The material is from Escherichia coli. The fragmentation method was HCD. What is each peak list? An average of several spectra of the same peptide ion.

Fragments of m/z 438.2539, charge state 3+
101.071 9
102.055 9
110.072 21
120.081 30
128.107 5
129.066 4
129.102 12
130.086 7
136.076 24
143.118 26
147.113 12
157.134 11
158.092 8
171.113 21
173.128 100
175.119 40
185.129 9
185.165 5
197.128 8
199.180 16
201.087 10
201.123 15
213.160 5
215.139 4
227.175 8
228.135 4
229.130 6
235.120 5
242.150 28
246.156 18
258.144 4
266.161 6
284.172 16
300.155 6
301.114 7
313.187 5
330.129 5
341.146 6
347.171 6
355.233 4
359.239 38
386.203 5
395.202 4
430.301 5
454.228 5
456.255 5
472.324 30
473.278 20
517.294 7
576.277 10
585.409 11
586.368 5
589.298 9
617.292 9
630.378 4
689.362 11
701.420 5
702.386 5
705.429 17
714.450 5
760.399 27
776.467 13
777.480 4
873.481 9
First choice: VAEEVAELLLAR 99%
Calculated mass: 1311.7398 Da
Cleavages seen: 8 of 11
From protein: Dihydroneopterin aldolase (folB, P0AC16)
Position in protein: 75-86
Peak assignments:
m/z 102.06: imm(E)
m/z 143.12: a2
m/z 158.09: y1-NH3
m/z 171.11: b2
m/z 175.12: y1
m/z 229.13: y2-NH3
m/z 246.16: y2
m/z 300.16: b3
m/z 330.13: internal AEE
m/z 359.24: y3
m/z 472.32: y4
m/z 585.41: y5
m/z 714.45: y6